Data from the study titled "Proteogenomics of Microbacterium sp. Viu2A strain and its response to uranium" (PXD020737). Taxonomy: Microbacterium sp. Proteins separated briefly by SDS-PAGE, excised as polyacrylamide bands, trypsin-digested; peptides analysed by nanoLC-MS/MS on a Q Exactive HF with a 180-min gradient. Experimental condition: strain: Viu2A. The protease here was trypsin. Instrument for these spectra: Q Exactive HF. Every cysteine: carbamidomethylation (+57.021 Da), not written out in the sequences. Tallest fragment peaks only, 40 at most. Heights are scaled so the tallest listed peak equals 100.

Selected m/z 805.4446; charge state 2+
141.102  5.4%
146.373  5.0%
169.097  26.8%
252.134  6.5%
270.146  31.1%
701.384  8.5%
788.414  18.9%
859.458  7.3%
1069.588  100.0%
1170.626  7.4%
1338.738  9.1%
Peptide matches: {"TGLPATPIASPSDAAIK": "90%"}
Theoretical neutral mass: 1608.8723 Da | Precursor error: +1.5 ppm | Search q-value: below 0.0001 | From protein: Endolytic transglycosylase MltG (mltG, A0ACD4BB61) | Position in protein: 438-454
Fragment annotation:
y11	1069.588
int. PAT	270.146
int. PA	169.097
y8	788.414
y14	1338.738
y7	701.384
y12	1170.626
y9	859.458
int. PAT-H2O	252.134
int. PA-CO	141.102